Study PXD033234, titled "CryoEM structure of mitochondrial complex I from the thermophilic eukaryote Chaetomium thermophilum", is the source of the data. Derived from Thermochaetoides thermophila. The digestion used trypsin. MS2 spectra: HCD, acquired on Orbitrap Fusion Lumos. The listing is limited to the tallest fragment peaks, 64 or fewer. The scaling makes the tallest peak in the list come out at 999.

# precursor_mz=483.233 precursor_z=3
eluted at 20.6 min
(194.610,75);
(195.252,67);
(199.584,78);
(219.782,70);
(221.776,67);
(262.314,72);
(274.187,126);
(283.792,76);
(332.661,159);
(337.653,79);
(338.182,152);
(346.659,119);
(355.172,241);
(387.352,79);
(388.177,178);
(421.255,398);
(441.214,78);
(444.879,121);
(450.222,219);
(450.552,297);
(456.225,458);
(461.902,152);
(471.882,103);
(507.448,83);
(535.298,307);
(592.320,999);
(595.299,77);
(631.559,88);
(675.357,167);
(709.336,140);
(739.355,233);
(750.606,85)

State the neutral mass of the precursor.
(m/z − 1.00728) × 3 = 1446.677 Da.

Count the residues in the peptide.
It contains 13 residues.

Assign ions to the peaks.
y2	274.187
y3	421.255
y4	535.298
y5	592.320
y6	739.355
b6	595.299
b7	709.336
b7++	355.172
y6-CH4SO	675.357
b7-NH3++	346.659
p-CH4SO+++	461.902

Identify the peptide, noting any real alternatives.
KGHGNTNM(ox)GNFVR (99%)

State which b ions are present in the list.
b6 and b7.